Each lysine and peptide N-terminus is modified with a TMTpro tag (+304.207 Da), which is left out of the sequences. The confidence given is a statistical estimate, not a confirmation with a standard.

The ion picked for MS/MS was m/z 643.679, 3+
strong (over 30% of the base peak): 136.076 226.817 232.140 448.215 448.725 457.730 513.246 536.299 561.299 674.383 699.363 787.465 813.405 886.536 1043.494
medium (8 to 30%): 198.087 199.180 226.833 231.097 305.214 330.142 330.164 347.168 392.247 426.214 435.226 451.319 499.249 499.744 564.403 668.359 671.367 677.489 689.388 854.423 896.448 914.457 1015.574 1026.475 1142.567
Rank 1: SSGYNTEVILLTDGR
Estimated probability: 0.99
Formula: C77[13C]7H138N20[15N]2O29
Theoretical neutral mass: 1928.0176 Da
Intensity explained: 67%
Bond coverage: 12 of 14
Protein: Uncharacterized protein (Bd3701, Q6MH57)
Residues: 127-141
Precursor neutral mass: 1928.015 Da
Residues whose order the peaks leave open: S2-G3, G14-R15
Explained peaks: {"136.076": "Imm-Y", "231.097": "int. TE", "232.140": "y2", "305.214": "tag ion", "330.142": "y3-17", "330.164": "int. TEV", "347.168": "y3", "392.247": "b1", "448.215": "y4", "536.299": "b3", "561.299": "y5", "671.367": "a4", "674.383": "y6", "699.363": "b4", "787.465": "y7", "813.405": "b5", "886.536": "y8", "896.448": "b6-18", "914.457": "b6", "1015.574": "y9", "1026.475": "b7-17", "1043.494": "b7", "1142.567": "b8"}

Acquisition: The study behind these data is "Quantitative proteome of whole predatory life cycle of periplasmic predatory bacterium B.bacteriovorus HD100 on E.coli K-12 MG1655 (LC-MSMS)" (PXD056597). Derived from Bdellovibrio bacteriovorus HD100. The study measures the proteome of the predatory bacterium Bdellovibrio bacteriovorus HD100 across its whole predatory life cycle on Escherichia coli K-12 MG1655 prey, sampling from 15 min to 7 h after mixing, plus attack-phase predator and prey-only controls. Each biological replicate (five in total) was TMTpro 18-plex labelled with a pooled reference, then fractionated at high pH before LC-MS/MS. Experimental condition: strain: HD100 and K-12 MG1655; material: cell pellet; genotype: wild type; medium: Ca/HEPES buffer. Proteins were cut into peptides with trypsin. The peptides were measured on Orbitrap Fusion Lumos.